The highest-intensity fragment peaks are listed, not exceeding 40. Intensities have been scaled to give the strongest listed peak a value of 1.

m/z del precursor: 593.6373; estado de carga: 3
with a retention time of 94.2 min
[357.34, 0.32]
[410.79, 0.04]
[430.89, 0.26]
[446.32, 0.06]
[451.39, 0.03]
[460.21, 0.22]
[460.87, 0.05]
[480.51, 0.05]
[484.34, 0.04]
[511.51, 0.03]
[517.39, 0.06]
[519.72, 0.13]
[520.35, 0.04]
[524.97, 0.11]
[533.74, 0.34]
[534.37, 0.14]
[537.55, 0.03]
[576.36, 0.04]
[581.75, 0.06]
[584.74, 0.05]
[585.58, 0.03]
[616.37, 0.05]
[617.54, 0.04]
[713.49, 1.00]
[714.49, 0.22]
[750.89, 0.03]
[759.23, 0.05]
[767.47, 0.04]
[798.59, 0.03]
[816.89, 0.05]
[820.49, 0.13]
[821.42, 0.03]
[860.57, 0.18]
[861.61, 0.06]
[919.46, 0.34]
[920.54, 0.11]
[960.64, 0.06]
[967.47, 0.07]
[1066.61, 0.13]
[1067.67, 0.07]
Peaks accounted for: y(7)^2+ (357.34); b(7)^2+ (410.79); y(8)^2+ (430.89); y(4) (446.32); b(8)^2+ (460.21); y(9)^2+ (480.51); b(4)-NH3 (484.34); y(5) (517.39); b(9)-H2O^2+ (524.97); b(9)^2+ (533.74); y(6) (616.37); y(7) (713.49); y(7) isotope (714.49); b(14)^2+ (767.47); b(7) (820.49); b(7) isotope (821.42); y(8) (860.57); y(8) isotope (861.61); b(8) (919.46); b(8) isotope (920.54); b(9) (1066.61); b(9) isotope (1067.67)
Peptide matches: {"[Carbamidomethyl]-AKEDGFDVFPVAEAVK": 0.30, "AK[Carbamidomethyl]EDGFDVFPVAEAVK": 0.20, "AKED[Carbamidomethyl]GFDVFPVAEAVK": 0.05, "AKE[Carbamidomethyl]DGFDVFPVAEAVK": 0.05}

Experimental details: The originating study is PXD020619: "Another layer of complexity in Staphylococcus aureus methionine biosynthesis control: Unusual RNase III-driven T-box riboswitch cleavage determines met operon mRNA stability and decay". In terms of species, the sample is from Staphylococcus aureus subsp. aureus str. Newman. Glass-bead lysis, TCEP reduction, iodoacetamide alkylation, tryptic in-solution digest, C18 ZipTip desalting; nanoLC (20 cm C18, 180 min acetonitrile gradient) on Orbitrap Elite/Velos Pro, full scan at 60,000 resolution, top-20 CID MS/MS in ion trap. Experimental condition: strain: Newman; material: cells; medium: chemically defined medium without methionine; treatment: methionine addition after methionine deprivation; dose: 10 mM methionine; time: 240 min after methionine addition; method: Orbitrap Elite, label-free. Cleaved with trypsin. Peptide fragmentation: CID. Fragments were measured at unit resolution, so match them within 0.5 m/z.